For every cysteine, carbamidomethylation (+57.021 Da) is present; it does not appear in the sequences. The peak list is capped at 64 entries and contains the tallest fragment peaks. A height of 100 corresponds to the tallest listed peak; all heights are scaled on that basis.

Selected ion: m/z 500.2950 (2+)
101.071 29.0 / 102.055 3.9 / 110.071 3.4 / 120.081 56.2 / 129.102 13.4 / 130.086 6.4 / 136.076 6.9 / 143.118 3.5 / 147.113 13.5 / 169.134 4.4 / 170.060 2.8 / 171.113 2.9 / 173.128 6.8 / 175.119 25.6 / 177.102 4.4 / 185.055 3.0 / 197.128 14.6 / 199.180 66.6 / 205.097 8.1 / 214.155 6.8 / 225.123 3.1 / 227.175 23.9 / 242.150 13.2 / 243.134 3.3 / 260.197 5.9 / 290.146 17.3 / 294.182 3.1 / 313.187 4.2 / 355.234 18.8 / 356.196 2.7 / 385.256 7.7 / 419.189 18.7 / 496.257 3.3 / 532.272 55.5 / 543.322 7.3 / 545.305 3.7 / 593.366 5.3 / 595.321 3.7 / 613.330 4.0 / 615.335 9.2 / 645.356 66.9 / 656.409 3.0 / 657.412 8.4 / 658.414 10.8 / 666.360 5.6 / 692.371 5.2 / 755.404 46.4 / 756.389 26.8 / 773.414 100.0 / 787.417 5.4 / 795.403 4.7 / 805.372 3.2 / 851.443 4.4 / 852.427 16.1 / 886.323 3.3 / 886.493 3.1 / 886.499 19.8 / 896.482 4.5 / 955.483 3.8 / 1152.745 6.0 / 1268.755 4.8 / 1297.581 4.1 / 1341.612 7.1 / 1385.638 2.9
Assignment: LLQILEDR
Reliability: firm
Other possibilities: none close
Modifications: none
Chemical formula: C44H78N12O14
Calculated monoisotopic mass: 998.5760 Da
Intensity explained: 63%
Bond coverage: 7 of 7
Residues whose order the peaks leave open: none
Fragment matches: 773.414 y_6; 645.356 y_5; 199.180 a_2; 532.272 y_4; 755.404 y_6-H2O; 101.071 imm(Q); 756.389 y_6-NH3; 175.119 y_1; 227.175 b_2; 886.499 y_7; 355.234 b_3; 419.189 y_3; 290.146 y_2; 242.150 LQ internal; 214.155 LQ-CO internal; 102.055 imm(E); 243.134 LE internal; 225.123 LE-H2O internal

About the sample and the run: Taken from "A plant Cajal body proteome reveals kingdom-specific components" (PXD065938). Sample source (organism): Nicotiana benthamiana. Recorded for this sample: material: leaf nuclear fractions and isolated Cajal bodies; extract: fluorescence-activated sorted nuclei and particles, crosslink reversed; method: label-free, Orbitrap Exploris 480, top20 HCD; pooled peak list. The enzyme used for digestion was trypsin. Peaks come from MaxQuant's processed lists, in which most multiply charged fragments are given as 1+.